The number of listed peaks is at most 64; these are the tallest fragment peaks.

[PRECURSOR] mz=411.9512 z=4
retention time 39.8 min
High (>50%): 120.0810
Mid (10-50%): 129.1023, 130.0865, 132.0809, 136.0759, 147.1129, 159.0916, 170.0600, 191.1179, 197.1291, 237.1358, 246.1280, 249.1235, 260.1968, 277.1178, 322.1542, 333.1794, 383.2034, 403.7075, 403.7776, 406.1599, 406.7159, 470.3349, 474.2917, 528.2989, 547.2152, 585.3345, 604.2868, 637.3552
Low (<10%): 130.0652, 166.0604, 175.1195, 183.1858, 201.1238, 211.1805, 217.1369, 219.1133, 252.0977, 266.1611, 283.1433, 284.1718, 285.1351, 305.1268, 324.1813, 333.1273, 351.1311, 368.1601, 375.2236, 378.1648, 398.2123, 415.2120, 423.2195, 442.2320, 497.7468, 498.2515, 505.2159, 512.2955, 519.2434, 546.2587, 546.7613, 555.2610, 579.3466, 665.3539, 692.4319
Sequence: FEEINEAFHLMHK
Probability correct: 0.99
Modified residues: none
Calculated monoisotopic mass: 1643.7766 Da
Bonds covered: 10 of 12
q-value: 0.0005
Source protein: S-(hydroxymethyl)glutathione dehydrogenase (PSYICH_LOCUS11903, A0A9P0CZV4)
Organism: Psylliodes chrysocephalus
Peak identities:
120.0810	immonium F
129.1023	y1-H2O
130.0865	y1-NH3
147.1129	y1
249.1235	a2
266.1611	y2-H2O
277.1178	b2
284.1718	y2
333.1794	y5++
378.1648	a3
406.1599	b3
406.7159	y6++
415.2120	y3
442.2320	y7++
497.7468	y8-H2O++
498.2515	y8-H2O++ isotope
519.2434	b4
528.2989	y4
555.2610	y9-NH3++
665.3539	y5

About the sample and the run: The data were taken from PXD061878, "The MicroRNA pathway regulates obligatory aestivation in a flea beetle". Species sampled: Psylliodes chrysocephalus. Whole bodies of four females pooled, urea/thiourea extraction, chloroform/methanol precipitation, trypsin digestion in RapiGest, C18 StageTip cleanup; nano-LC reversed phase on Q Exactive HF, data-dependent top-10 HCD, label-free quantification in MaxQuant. Sample conditions: material: whole body, adult females (pool of 4). Peptides were generated by digestion with trypsin. Fragmentation method: HCD.